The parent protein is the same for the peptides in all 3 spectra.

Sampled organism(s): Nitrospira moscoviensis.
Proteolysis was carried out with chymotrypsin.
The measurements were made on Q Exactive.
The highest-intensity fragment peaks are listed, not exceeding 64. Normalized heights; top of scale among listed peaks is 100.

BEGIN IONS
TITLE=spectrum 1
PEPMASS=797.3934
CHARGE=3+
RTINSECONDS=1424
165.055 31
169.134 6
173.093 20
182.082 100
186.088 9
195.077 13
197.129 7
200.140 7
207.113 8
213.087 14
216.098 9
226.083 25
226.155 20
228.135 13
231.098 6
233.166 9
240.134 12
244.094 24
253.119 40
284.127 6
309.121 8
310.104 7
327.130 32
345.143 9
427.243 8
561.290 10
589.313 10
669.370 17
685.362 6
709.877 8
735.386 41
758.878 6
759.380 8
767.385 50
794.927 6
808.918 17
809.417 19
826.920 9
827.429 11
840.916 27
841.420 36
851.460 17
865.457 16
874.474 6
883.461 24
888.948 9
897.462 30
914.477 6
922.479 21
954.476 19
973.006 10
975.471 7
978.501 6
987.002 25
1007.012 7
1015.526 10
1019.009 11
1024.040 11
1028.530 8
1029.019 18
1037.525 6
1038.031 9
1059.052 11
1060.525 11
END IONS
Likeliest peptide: VGNRIEM[+15.9949]RKGNFDFINETAY
Estimated probability: 99%
Interpreted peaks:
- 182.082: y1
- 253.119: y2
- 327.130: int NET-H2O
- 345.143: int NET
- 427.243: b4
- 669.370: b6
- 709.877: b12++
- 758.878: b13-NH3++
- 759.380: b13-NH3++ isotope
- 767.385: b13++
- 840.916: b14++
- 841.420: b14++ isotope
- 888.948: b15-NH3++
- 897.462: b15++
- 954.476: b16++
- 1019.009: b17++
- 1060.525: y17++

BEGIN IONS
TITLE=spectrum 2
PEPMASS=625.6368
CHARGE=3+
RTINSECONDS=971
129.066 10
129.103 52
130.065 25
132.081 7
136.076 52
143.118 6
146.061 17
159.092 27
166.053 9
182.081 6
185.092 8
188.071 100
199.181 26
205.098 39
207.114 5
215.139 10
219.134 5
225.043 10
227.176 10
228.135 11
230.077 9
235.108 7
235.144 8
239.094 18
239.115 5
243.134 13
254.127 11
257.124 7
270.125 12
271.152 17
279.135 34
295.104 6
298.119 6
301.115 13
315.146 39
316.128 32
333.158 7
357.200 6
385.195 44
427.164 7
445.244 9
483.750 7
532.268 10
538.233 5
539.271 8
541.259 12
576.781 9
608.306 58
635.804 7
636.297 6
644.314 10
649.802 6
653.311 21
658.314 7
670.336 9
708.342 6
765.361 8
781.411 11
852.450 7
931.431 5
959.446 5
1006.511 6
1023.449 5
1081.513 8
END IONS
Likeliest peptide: NRNPGNKANDAYVQQW
Estimated probability: 99%
Interpreted peaks:
- 136.076: imm. Y
- 159.092: imm. W
- 205.098: y1
- 254.127: b2-NH3
- 271.152: b2
- 301.115: int AND
- 315.146: y2-H2O
- 316.128: y2-NH3
- 333.158: y2
- 357.200: a3
- 385.195: b3
- 483.750: b9++
- 539.271: b5
- 541.259: b10++
- 576.781: b11++
- 636.297: b6-NH3
- 649.802: b12-NH3++
- 653.311: b6
- 658.314: b12++
- 781.411: b7
- 852.450: b8
- 1023.449: y8
- 1081.513: b10

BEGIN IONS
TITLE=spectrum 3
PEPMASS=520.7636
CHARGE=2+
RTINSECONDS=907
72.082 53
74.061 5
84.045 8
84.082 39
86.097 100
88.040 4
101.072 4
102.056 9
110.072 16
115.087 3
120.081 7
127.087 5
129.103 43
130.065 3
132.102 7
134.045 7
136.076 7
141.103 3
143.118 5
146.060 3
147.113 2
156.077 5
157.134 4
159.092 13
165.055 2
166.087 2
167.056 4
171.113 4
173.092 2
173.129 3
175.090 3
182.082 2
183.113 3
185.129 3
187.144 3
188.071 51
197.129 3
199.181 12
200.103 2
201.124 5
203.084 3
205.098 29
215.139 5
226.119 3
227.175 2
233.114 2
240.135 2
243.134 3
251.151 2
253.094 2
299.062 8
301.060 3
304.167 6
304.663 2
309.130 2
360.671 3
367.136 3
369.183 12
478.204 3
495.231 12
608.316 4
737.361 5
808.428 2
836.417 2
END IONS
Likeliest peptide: KNDHIEVW
Estimated probability: 98%
Interpreted peaks:
- 72.082: imm. V
- 84.045: imm. E-H2O
- 84.082: imm. K-NH3
- 86.097: imm. L/I
- 88.040: imm. D
- 102.056: imm. E
- 110.072: imm. H
- 159.092: imm. W
- 205.098: y1
- 215.139: int IE-CO
- 226.119: b2-NH3
- 243.134: int IE
- 251.151: int HI
- 253.094: int DH
- 304.167: y2
- 304.663: b5++
- 360.671: b6-NH3++
- 367.136: int NDH
- 369.183: b6++
- 478.204: b4-NH3
- 495.231: b4
- 608.316: b5
- 737.361: b6

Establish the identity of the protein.
Alginate export domain-containing protein (NITMOv2_4425, A0A0K2GIM6).

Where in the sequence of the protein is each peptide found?
NRNPGNKANDAYVQQW (115-130), VGNRIEMRKGNFDFINETAY (346-365), KNDHIEVW (475-482).

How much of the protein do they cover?
8%, that is 44 of 568 residues.